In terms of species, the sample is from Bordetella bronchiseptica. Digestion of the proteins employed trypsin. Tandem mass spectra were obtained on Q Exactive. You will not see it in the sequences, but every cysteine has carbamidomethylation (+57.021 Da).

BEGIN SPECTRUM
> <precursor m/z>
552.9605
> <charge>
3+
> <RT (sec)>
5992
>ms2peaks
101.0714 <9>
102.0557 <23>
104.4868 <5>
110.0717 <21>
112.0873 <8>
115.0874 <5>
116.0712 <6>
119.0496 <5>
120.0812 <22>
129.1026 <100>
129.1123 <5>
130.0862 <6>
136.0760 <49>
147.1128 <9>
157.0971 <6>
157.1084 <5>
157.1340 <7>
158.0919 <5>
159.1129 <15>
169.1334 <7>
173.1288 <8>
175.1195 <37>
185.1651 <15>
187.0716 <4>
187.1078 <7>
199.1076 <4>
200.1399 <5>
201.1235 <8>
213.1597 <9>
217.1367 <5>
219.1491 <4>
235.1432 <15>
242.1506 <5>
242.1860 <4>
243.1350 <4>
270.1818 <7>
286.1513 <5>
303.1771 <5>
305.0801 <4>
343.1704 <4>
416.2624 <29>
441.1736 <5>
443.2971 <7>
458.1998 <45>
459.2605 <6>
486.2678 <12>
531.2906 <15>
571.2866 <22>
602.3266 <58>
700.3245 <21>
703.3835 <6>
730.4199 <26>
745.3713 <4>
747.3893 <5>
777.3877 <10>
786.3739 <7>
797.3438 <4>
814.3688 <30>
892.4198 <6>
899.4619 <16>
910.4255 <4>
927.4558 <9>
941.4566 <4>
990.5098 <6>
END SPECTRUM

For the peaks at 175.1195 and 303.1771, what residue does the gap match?
The spacing comes out at 128.0576. That corresponds to glutamine (Q), residue mass 128.0586.

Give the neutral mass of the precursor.
Multiplying (m/z − 1.00728) by 3 gives a neutral mass of 1655.860 Da.

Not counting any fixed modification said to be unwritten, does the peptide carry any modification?
None to report.

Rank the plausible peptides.
RGEDIENLKADLQR [0.99]

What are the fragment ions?
175.1195	y1 +R
303.1771	y2 +Q
416.2624	y3 +L
531.2906	y4 +D
602.3266	y5 +A
730.4199	y6 +K
343.1704	b3 +RGE
458.1998	b4 +D
571.2866	b5 +I
700.3245	b6 +E
814.3688	b7 +N
927.4558	b8 +L
157.1084	y1-H2O
158.0919	y1-NH3
286.1513	y2-NH3
441.1736	b4-NH3
797.3438	b7-NH3
910.4255	b8-NH3
129.1123	a1
786.3739	a7
899.4619	a8
101.0714	imm Q
102.0557	imm E
112.0873	imm R-NH3

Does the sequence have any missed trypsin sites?
Missed after R1 and K9; count 2.

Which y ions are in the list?
y1, y2, y3, y4, y5 and y6.

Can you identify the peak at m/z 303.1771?
It is y2 at m/z 303.1771: the last 2 residues (QR), charge 1+.